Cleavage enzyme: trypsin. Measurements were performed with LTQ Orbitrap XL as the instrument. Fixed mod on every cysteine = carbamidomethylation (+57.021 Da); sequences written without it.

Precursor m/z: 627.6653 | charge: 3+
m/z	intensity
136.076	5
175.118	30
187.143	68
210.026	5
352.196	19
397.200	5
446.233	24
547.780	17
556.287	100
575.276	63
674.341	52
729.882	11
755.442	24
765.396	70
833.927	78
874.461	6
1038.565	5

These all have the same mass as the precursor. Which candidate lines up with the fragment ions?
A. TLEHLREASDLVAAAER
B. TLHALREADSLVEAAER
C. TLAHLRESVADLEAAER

B, namely TLHALREADSLVEAAER.

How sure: 99%
Peak annotations:
mz,ion
175.118,y1 +R
446.233,y4 +AAE
575.276,y5 +E
674.341,y6 +V
874.461,y8 +SL
729.882,y13++
765.396,y14++ +A
833.927,y15++ +H
556.287,y15+++
352.196,b3 +TLH
547.780,b10++
187.143,a2